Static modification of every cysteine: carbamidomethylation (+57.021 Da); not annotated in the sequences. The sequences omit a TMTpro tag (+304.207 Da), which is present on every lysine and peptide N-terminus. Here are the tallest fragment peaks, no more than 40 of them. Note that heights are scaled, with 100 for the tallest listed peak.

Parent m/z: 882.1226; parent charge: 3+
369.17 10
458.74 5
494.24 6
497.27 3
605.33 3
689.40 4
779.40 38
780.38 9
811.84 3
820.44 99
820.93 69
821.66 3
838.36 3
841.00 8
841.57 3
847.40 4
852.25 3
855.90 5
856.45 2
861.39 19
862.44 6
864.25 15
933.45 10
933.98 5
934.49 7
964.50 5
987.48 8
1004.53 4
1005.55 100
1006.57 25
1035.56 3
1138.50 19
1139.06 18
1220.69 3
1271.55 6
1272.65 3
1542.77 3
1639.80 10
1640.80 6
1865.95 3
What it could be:
1) QQGASASAPPPQGQAGQPGQQPPR [probable, 90%]
Molecular formula: C105[13C]7H179N35[15N]2O37
Calculated mass: 2643.3438 Da
Error: +0.8 ppm
Explained intensity: 67%
Bond coverage: 10 of 23
Taxon: Streptomyces formicae
Precursor neutral mass: 2643.346 Da
Fragment assignments:
369.17 10 y3
458.74 5 n/a
494.24 6 n/a
497.27 3 y4
605.33 3 n/a
689.40 4 b4
779.40 38 y7
780.38 9 y7 isotope
811.84 3 n/a
820.44 99 y16^2+
820.93 69 n/a
821.66 3 n/a
838.36 3 n/a
841.00 8 b15^2+
841.57 3 n/a
847.40 4 n/a
852.25 3 n/a
855.90 5 y17^2+
856.45 2 n/a
861.39 19 n/a
862.44 6 n/a
864.25 15 n/a
933.45 10 b17^2+
933.98 5 n/a
934.49 7 n/a
964.50 5 y9
987.48 8 b8-H2O
1004.53 4 n/a
1005.55 100 b8
1006.57 25 b8 isotope
1035.56 3 y10
1138.50 19 b21^2+
1139.06 18 n/a
1220.69 3 y12
1271.55 6 n/a
1272.65 3 n/a
1542.77 3 y15
1639.80 10 y16
1640.80 6 y16 isotope
1865.95 3 b17

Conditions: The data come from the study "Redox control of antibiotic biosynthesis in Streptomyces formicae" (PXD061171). The sample was sourced from Streptomyces formicae. Experimental condition: material: whole-cell biomass; medium: SFM agar; time: 5 days growth. Digest: trypsin. Acquisition: CID on Orbitrap Eclipse. Fragments were measured at unit resolution, so match them within 0.5 m/z.